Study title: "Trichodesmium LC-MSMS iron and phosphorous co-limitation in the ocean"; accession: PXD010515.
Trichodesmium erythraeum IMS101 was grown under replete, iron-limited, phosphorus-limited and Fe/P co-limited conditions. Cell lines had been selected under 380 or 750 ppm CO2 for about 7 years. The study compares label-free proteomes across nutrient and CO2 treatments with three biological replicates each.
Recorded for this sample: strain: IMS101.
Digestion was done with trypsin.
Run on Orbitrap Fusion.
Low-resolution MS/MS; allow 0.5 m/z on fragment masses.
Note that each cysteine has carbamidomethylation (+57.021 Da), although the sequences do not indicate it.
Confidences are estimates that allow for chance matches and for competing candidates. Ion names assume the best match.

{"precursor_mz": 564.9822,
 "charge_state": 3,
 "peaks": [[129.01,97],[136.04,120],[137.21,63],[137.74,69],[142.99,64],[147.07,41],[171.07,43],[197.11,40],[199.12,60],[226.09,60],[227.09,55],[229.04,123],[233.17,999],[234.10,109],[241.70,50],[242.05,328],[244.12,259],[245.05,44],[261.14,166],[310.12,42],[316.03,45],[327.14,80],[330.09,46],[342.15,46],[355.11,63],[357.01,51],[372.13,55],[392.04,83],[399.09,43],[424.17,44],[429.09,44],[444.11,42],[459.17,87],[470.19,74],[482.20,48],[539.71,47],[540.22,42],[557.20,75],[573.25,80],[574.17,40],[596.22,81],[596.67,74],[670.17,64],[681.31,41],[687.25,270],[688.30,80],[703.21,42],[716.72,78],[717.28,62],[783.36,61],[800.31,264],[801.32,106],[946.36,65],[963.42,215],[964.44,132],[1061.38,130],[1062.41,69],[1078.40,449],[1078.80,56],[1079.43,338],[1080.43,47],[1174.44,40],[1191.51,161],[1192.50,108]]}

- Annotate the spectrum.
  147.07 = y1 +K; 244.12 = y2 +P; 372.13 = y3 +K; 459.17 = y4 +S; 573.25 = y5 +N; 687.25 = y6 +N; 800.31 = y7 +L; 963.42 = y8 +Y; 482.20 = y8(2+); 1078.40 = y9 +D; 539.71 = y9(2+); 1191.51 = y10 +L; 596.22 = y10(2+); 681.31 = y12(2+) +GL; 261.14 = b2 +FI; 129.01 = y1-H2O; 226.09 = y2-H2O; 355.11 = y3-NH3; 783.36 = y7-NH3; 946.36 = y8-NH3; 1061.38 = y9-NH3; 233.17 = a2; 136.04 = imm. Y; 574.17 = y5 13C; 688.30 = y6 13C; 801.32 = y7 13C; 964.44 = y8 13C; 1062.41 = y9-NH3 13C; 1192.50 = y10 13C

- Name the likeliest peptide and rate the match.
  FIAGLLDYLNNSKPK, 99%

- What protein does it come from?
  ATP synthase subunit alpha (atpA, Q112Z6), residues 457 to 471.